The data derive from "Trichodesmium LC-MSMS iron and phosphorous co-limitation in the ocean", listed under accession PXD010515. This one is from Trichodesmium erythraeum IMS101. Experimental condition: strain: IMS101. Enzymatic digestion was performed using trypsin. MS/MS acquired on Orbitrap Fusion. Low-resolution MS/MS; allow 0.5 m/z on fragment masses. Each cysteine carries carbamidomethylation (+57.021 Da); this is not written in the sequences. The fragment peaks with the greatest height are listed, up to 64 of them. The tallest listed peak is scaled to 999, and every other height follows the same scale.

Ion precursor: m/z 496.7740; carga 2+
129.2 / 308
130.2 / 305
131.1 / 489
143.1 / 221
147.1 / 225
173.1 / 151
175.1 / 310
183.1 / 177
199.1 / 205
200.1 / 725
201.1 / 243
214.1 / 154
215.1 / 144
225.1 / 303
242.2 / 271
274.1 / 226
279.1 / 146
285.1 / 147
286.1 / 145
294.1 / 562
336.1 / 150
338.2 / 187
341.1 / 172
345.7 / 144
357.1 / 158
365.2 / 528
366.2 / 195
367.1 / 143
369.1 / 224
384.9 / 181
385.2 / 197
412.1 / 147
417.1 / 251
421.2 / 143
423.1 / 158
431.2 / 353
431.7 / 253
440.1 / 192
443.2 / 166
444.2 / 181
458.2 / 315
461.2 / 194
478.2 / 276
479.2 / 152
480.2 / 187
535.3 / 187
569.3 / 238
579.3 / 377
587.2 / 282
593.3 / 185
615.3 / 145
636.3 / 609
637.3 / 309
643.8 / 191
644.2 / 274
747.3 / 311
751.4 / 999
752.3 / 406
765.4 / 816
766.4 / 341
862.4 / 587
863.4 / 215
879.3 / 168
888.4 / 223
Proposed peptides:
#1 LQGDTLAFK, 0.99
PTMs: none
Chemical formula: C45H73N11O14
Mass error: -0.4 ppm
Backbone bonds with an ion: 7 of 8
Source protein: CTP synthase (pyrG, Q110M9)
Position in protein: 454-462
Protein's organism: Trichodesmium erythraeum
Precursor neutral mass: 991.533 Da
Peaks accounted for: y1 147.1; a2 214.1; b2-NH3 225.1; b2 242.2; y2 294.1; y3 365.2; y4 478.2; y5 579.3; y7 751.4; y7 isotope 752.3; y8 879.3